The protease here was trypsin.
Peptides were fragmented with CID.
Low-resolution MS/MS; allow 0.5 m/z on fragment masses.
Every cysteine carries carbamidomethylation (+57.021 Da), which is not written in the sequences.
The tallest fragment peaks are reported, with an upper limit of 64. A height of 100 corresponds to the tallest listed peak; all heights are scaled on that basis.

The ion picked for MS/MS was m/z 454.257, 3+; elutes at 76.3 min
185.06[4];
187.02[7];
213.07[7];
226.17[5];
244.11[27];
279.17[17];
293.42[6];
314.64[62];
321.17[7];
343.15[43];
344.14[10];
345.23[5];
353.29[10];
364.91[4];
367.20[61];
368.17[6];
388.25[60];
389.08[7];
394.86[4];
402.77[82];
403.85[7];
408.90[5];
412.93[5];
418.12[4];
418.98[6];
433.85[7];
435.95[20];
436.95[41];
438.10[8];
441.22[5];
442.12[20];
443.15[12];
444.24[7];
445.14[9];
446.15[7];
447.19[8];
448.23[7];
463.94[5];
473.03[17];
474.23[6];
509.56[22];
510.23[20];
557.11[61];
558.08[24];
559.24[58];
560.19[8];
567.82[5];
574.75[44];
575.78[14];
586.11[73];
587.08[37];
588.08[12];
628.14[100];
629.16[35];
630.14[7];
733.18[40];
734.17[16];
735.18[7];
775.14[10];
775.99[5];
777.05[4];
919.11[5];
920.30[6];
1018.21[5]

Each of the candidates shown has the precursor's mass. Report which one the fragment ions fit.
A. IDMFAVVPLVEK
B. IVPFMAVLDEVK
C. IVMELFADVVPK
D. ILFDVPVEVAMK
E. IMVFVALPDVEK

Select C (IVMELFADVVPK).

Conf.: high, 99%
Annotation: y2 +PK (244.11); y3 +V (343.15); y4 +V (442.12); y5 +D (557.11); y5^2 (279.17); y6 +A (628.14); y6^2 (314.64); y7 +F (775.14); y7^2 (388.25); y10^2 +MEL (574.75); b2 +IV (213.07); b4 +ME (473.03); b5 +L (586.11); b6 +F (733.18); b6^2 (367.20); b7^2 +A (402.77); b9 +DV (1018.21); b9^2 (510.23); b10^2 +V (559.24); a2 (185.06); y8^2 or a4 (445.14); b4+i (474.23); y5+i (558.08); b5+i (587.08); y6+i (629.16); b6+i (734.17); y7+i (775.99)